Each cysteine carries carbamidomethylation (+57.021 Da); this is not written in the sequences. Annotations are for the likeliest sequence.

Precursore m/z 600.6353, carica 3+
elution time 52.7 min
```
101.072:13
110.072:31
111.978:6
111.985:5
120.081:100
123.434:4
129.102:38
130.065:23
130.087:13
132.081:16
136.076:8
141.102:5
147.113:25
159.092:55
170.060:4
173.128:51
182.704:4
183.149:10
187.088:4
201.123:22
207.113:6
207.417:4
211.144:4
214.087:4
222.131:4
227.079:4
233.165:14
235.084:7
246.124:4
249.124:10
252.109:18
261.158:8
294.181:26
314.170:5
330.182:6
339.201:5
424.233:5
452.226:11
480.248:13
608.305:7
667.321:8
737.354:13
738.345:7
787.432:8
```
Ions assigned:
y1 147.113
y2 294.181
y4 480.248
b2 201.123
b4 452.226
y1-H2O 129.102
y1-NH3 130.087
a2 173.128
a4 424.233
internal-PI-CO 183.149
internal-PI 211.144
internal-NH 252.109
internal-PIQ 339.201
imm Q 101.072
imm H 110.072
imm F 120.081
imm W 159.092
Suggested sequence: TVNHPIQSWAWGEFK
Probability: 90%
Alternatives: n/a
Modifications: none
Calculated mass: 1798.8791 Da
Mass error: +2.8 ppm
Bonds covered: 5 of 14
Protein: FemAB (TPE_2360, S6A924)
Location: 18-32
Precursor neutral mass: 1798.884 Da
Residues whose order the peaks leave open: T1-V2, N3-H4, P5-W11, G12-E13

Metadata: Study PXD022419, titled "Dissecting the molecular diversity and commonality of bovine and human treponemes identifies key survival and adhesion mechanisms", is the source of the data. Sample details: organism: Treponema pedis; material: cell pellet. Digestion of the proteins employed trypsin. Acquired on Q Exactive.